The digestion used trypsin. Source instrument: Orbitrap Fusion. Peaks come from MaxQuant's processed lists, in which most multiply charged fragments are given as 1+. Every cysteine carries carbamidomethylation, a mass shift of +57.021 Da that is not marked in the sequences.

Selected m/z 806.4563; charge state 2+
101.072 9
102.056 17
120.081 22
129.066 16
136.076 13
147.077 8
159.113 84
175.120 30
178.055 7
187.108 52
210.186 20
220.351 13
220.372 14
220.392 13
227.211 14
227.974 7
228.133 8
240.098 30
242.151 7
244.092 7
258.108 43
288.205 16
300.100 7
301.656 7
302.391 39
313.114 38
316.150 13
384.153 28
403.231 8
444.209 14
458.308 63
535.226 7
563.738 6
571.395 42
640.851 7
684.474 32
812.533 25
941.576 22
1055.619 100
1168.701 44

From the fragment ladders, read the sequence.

Given a precursor m/z of 806.4563 and a charge of 2+, the neutral mass equals 1610.898 Da.

y series from the C-terminal end, starting value H2O + H+ (19.018):
y1 175.120: +156.102 = R
y2 288.205: +113.085 = L/I
y4 458.308: +170.103 = tentatively A + V, or G + L/I, order unknown
y5 571.395: +113.087 = L/I
y6 684.474: +113.079 = L/I
y7 812.533: +128.059 = Q
y8 941.576: +129.043 = E
y9 1055.619: +114.043 = N
y10 1168.701: +113.082 = L/I
Last y ion to MH+: 443.20 = residues left unassigned

In the b series, reading runs from the N-terminus and begins at a proton (1.007):
b2 187.108: +186.101 = tentatively S + V, order unknown
b3 316.150: +129.042 = E
b4 444.209: +128.059 = Q

These singly charged ions give only part of the sequence: <gap 186.101>EQLNEQLL<gap 170.103>LR. L stands for leucine or isoleucine, which have the same mass.

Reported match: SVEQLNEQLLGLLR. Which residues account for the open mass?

186.101 Da is SV, whose residues add up to 186.100.
170.103 Da is GL, whose residues add up to 170.106.
Total: 1610.899 Da calculated, 1610.898 Da from the precursor.

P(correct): 0.99
Peaks accounted for:
mz,ion
175.120,y1
288.205,y2
458.308,y4
571.395,y5
684.474,y6
812.533,y7
941.576,y8
1055.619,y9
1168.701,y10
187.108,b2
316.150,b3
444.209,b4
159.113,a2
228.133,LN internal
240.098,EQ-H2O internal
242.151,QL internal
244.092,NE internal
258.108,EQ internal
101.072,Imm-Q
102.056,Imm-E